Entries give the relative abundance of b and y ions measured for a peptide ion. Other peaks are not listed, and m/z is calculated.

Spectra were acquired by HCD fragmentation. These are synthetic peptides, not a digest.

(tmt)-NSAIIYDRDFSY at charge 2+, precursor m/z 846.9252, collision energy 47
182.081   10 [y1]
269.113   7 [y2]
344.213   29 [b1]
431.245   56 [b2]
502.282   100 [b3]
615.366   75 [b4]
687.310   16 [y5]
728.450   21 [b5]
802.337   5 [y6]
891.514   2 [b6]
965.400   3 [y7]
1006.541   4 [b7]
1078.484   2 [y8]

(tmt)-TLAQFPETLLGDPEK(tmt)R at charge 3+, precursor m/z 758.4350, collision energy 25
175.119   2 [y1]
266.692   10 [y2(2+)]
331.218   3 [b1]
379.740   100 [y4(2+)]
444.302   2 [b2]
465.764   1 [y6(2+)]
515.339   2 [b3]
522.306   2 [y7(2+)]
629.372   6 [y9(2+)]
643.398   5 [b4]
742.420   8 [y11(2+)]
790.466   11 [b5]
815.954   4 [y12(2+)]
873.499   1 [y5]
879.983   4 [y13(2+)]
915.502   5 [y14(2+)]
930.521   4 [y6]
972.044   4 [y15(2+)]
1016.561   4 [b7]
1043.605   2 [y7]
1050.093   3 [b15(2+)]
1117.609   1 [b8]
1230.693   1 [b9]
1515.826   25 [b12]
1741.921   1 [b14]

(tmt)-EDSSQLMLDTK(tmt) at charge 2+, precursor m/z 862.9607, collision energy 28
359.213   13 [b1]
376.276   28 [y1]
474.240   41 [b2]
477.323   100 [y2]
561.272   8 [b3]
592.350   21 [y3]
648.304   7 [b4]
705.434   15 [y4]
776.362   19 [b5]
836.475   20 [y5]
889.446   23 [b6]
949.559   10 [y6]
1020.487   17 [b7]
1077.618   3 [y7]
1133.571   9 [b8]
1164.650   6 [y8]
1248.598   37 [b9]
1251.682   15 [y9]
1349.646   3 [b10]
1366.708   4 [y10]

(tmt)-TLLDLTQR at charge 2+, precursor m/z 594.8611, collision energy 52
175.119   100 [y1]
303.178   16 [y2]
331.218   85 [b1]
404.225   12 [y3]
444.302   77 [b2]
517.309   43 [y4]
557.386   24 [b3]
632.336   4 [y5]
672.413   98 [b4]
745.420   1 [y6]
785.497   2 [b5]
858.504   2 [y7]

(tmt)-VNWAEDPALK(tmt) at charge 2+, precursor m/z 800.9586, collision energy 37
329.239   26 [b1]
376.276   32 [y1]
443.282   31 [b2]
489.360   17 [y2]
560.397   6 [y3]
629.361   17 [b3]
657.450   100 [y4]
700.398   14 [b4]
772.477   7 [y5]
829.441   12 [b5]
901.519   5 [y6]
944.468   54 [b6]
972.556   7 [y7]
1041.520   2 [b7]
1112.557   6 [b8]
1158.636   3 [y8]
1225.641   3 [b9]
1272.679   4 [y9]

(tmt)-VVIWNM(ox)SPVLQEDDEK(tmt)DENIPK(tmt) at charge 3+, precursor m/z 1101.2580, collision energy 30
329.239   33 [b1]
376.276   13 [y1]
428.307   47 [b2]
473.328   100 [y2]
541.391   47 [b3]
586.413   7 [y3]
651.395   13 [y7(2+)]
700.456   7 [y4]
715.916   33 [y8(2+)]
727.470   20 [b4]
773.430   27 [y9(2+)]
829.498   20 [y5]
830.943   7 [y10(2+)]
841.513   13 [b5]
988.549   7 [b6]
1016.036   7 [y13(2+)]
1075.581   13 [b7]
1114.097   27 [y15(2+)]
1157.613   13 [y16(2+)]
1288.152   7 [y18(2+)]
1358.681   7 [b19(2+)]
1381.191   7 [y19(2+)]
1415.223   7 [b20(2+)]

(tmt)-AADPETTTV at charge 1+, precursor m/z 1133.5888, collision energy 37
219.134   2 [y2]
301.207   19 [b1]
372.244   16 [b2]
487.271   100 [b3]
584.324   2 [b4]
713.367   7 [b5]
814.414   3 [b6]
915.462   1 [b7]

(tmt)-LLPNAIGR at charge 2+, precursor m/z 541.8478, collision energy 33
175.119   59 [y1]
232.140   12 [y2]
314.182   3 [y6(2+)]
343.254   100 [b1]
345.224   5 [y3]
370.724   1 [y7(2+)]
416.262   5 [y4]
456.338   90 [b2]
530.305   3 [y5]
627.357   67 [y6]
667.434   18 [b4]
738.471   36 [b5]
740.441   34 [y7]
851.555   14 [b6]
908.577   12 [b7]